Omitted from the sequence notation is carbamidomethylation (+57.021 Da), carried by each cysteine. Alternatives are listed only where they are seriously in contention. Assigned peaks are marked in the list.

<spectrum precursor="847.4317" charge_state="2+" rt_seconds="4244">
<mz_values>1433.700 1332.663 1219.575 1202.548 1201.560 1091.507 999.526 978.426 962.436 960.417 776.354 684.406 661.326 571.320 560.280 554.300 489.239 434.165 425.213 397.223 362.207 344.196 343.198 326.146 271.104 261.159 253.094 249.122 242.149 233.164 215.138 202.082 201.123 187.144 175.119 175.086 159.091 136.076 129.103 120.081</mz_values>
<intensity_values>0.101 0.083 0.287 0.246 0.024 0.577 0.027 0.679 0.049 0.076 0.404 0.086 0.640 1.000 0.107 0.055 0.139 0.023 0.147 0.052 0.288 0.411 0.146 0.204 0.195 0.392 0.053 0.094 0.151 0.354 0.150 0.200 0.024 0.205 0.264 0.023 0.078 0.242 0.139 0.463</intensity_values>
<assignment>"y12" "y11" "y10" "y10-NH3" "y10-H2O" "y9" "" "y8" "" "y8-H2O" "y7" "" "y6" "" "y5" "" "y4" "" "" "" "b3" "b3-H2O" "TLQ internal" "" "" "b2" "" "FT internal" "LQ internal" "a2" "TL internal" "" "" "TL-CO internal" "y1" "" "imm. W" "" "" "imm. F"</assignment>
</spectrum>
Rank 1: IFTLQIW(+15.99)DTAGQER
Probability correct: 0.35
Other candidates: LFTLQIW(+15.99)DTAGQER - 0.35

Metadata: The sample under study is from Arabidopsis thaliana. Sample conditions: strain: Col-0; material: roots; treatment: naphthyl acetic acid; dose: 5 µM; time: 3 days after treatment (17 days growth); medium: 0.3x Murashige and Skoog, 1% sucrose, liquid; extract: anti-GFP co-immunoprecipitation of crosslinked microsomes. The peptides result from digestion with trypsin. These spectra were measured on Q Exactive.